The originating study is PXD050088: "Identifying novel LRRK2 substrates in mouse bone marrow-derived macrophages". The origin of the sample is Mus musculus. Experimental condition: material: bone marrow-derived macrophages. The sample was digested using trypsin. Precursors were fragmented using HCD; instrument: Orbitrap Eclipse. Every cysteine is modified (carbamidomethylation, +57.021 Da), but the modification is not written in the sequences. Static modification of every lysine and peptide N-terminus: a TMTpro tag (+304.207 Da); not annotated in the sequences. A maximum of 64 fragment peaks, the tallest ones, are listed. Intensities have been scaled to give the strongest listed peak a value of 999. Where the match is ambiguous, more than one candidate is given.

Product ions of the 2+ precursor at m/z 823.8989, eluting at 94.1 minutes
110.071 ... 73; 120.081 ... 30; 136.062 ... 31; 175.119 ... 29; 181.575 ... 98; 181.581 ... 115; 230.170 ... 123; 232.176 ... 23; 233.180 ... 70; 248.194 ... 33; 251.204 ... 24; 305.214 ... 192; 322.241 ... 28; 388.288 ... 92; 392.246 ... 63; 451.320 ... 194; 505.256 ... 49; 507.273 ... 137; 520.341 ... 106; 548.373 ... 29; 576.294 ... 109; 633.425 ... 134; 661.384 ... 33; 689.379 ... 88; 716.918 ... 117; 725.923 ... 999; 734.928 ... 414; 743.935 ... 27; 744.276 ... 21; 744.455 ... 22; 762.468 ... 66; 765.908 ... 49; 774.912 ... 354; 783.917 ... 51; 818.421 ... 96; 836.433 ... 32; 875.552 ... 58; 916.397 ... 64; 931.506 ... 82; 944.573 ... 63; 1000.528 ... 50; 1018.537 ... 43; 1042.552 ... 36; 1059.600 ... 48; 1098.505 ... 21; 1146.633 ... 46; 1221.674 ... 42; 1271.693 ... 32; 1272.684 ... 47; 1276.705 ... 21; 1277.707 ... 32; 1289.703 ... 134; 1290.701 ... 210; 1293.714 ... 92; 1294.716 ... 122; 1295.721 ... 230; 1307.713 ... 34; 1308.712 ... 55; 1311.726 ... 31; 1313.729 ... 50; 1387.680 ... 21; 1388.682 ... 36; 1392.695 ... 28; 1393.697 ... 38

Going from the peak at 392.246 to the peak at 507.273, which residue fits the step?
Peak-to-peak difference 115.027; matches aspartate (D), residue mass 115.027.

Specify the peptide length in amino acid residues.
8 residues long.

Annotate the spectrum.
y1 +K	451.320
b1 +S	392.246
b2 +D	507.273
b5 +S[Phospho]LE	916.397
y2-H3PO4	520.341
y3-H3PO4	633.425
y4-H3PO4	762.468
y5-H3PO4	875.552
y6-H3PO4	1042.552
b3-H3PO4	576.294
b4-H3PO4	689.379
b5-H3PO4	818.421
b6-H3PO4	931.506
b7-H3PO4	1098.505
precursor-H3PO4²⁺	774.912
tag ion	305.214

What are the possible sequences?
SDS[Phospho]LEIS[Phospho]K
Assignment confidence: 0.99